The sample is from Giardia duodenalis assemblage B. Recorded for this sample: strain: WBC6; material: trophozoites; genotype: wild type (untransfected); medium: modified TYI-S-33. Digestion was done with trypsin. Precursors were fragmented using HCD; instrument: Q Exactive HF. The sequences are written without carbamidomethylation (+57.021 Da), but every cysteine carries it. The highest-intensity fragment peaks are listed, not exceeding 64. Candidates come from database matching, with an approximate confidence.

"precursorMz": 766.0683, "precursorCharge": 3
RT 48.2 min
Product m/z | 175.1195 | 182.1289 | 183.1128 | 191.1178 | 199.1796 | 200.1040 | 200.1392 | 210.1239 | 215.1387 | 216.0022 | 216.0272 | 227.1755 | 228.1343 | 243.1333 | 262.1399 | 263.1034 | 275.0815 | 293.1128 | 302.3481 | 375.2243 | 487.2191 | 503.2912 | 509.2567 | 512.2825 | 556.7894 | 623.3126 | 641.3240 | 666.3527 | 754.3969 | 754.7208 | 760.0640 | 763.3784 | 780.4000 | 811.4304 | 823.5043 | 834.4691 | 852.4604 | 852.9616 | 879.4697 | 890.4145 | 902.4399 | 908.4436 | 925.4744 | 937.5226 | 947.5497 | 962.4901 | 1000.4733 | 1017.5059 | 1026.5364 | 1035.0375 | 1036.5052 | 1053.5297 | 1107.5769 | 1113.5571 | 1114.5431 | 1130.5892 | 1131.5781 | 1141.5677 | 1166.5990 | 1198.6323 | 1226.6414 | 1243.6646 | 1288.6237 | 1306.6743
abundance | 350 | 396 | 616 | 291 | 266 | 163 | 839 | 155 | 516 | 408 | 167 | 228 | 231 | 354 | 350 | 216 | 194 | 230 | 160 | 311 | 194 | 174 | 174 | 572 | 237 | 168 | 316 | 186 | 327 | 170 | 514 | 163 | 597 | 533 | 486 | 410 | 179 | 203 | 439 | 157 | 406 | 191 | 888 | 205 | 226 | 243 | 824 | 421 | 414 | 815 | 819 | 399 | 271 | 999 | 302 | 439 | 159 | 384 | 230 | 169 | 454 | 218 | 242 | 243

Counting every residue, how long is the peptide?
19 amino acid residues.

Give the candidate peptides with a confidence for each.
QVDLERFELIQNGIEHLDK, firm

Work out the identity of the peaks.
{"b9-NH3": 1113.5571, "y8": 925.4744, "a2": 200.1392, "b8-NH3": 1000.4733, "y9-NH3": 1036.5052, "y17++": 1035.0375, "y4": 512.2825, "y7": 811.4304, "internal-LE-CO": 215.1387, "precursor-H2O+++": 760.0640, "b10-NH3": 1226.6414, "b9": 1130.5892, "b8": 1017.5059, "y17-NH3++": 1026.5364, "y9": 1053.5297, "internal-LE": 243.1333, "y2": 262.1399, "y5": 641.3240, "y3": 375.2243, "b9-H2O++": 556.7894, "b2": 228.1343, "y10": 1166.5990, "b10": 1243.6646, "y8-NH3": 908.4436, "b8++": 509.2567, "y5-H2O": 623.3126, "b13-NH3++": 763.3784, "b2-H2O": 210.1239}
Probable co-eluting peptide: LIAQCISSITASLR [z=2] - y1 175.1195, b2 227.1755, y8 834.4691, y9 947.5497, y10 1107.5769, y12 1306.6743